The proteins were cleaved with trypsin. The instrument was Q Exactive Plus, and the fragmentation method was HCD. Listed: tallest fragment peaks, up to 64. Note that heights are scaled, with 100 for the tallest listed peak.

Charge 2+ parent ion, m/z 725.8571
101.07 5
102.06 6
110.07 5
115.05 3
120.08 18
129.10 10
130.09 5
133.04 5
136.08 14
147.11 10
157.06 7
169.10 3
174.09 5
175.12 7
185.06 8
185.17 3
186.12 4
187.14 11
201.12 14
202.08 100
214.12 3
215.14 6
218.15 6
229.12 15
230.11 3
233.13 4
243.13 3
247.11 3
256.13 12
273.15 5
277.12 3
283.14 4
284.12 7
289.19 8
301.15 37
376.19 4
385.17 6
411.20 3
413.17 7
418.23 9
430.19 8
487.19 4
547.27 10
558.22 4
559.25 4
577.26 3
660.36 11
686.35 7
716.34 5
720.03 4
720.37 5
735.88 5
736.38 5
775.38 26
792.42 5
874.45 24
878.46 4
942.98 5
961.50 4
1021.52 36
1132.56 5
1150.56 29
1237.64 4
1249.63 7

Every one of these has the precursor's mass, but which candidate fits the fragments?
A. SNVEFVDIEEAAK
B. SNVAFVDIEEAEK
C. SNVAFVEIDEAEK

A (SNVEFVDIEEAAK).

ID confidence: 99%
Peak identities:
| m/z | ion |
|---|---|
| 202.08 | b2 |
| 301.15 | b3 |
| 1021.52 | y9 |
| 1150.56 | y10 |
| 775.38 | y7 |
| 874.45 | y8 |
| 120.08 | Imm-F |
| 229.12 | internal VE |
| 201.12 | y2-NH3 |
| 660.36 | y6 |
| 147.11 | y1 |
| 547.27 | y5 |
| 129.10 | y1-H2O |
| 418.23 | y4 |
| 185.06 | b2-NH3 |
| 430.19 | b4 |
| 289.19 | y3 |
| 413.17 | b4-NH3 |
| 284.12 | b3-NH3 |
| 1249.63 | y11 |
| 102.06 | Imm-E |
| 215.14 | internal IE-CO |
| 218.15 | y2 |
| 273.15 | a3 |
| 130.09 | y1-NH3 |
| 1132.56 | y10-H2O |
| 174.09 | a2 |
| 186.12 | internal NV-CO |
| 376.19 | internal VEF |
| 283.14 | b3-H2O |
| 559.25 | b5-H2O |
| 214.12 | internal NV |
| 277.12 | internal EF |
| 577.26 | b5 |
| 243.13 | internal IE |